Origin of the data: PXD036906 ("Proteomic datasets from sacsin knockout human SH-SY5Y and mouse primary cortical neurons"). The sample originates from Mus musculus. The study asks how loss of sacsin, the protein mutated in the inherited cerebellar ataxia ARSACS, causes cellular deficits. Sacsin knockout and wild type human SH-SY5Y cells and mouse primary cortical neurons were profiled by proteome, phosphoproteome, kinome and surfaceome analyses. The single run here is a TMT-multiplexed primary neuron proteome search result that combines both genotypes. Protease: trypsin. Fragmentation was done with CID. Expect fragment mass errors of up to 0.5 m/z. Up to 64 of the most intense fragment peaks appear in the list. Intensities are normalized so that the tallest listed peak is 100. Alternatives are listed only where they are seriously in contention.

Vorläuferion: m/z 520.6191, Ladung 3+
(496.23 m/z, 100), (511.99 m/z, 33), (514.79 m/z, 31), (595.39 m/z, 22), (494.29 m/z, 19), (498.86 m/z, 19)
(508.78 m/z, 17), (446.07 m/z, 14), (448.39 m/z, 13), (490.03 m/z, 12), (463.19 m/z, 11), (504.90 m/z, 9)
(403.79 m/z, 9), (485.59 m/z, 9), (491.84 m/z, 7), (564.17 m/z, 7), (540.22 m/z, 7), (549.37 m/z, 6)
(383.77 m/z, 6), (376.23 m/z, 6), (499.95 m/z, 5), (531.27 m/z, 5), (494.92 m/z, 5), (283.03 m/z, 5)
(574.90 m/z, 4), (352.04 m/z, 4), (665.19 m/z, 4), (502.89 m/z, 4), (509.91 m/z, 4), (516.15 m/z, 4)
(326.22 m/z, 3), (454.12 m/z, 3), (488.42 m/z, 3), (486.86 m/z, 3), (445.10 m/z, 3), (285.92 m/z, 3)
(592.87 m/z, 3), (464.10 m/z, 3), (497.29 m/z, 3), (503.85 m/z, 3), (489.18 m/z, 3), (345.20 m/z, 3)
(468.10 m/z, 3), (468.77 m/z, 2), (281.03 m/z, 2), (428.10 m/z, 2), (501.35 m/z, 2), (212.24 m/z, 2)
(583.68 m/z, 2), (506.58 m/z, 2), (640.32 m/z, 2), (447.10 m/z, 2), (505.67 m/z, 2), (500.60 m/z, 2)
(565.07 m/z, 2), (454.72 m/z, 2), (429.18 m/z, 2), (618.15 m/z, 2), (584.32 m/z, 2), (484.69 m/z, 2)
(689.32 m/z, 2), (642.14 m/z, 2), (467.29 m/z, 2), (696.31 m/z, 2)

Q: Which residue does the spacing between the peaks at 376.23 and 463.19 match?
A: Gap 86.96: serine (S), residue mass 87.03.

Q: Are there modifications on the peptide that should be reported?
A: Modified: yes (a TMT 6/10/11-plex tag on the N-terminus, carbamidomethylation on H1 and a TMT 6/10/11-plex tag on K9).

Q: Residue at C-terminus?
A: The residue is lysine (K).

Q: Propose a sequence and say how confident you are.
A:
* [TMT6plex]-H[Carbamidomethyl]LNDETTSK[TMT6plex]	85%
* none of these	15%

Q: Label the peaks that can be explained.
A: y1 376.23, y2 463.19, y3 564.17, y4 665.19, y7^2+ 511.99, b5^2+ 448.39, b6^2+ 498.86, y2-17 or y6-18^2+ 446.07, b6-18^2+ or b6-17^2+ 490.03, prec-18^3+ 514.79, y2 isotope 464.10, y3 isotope 565.07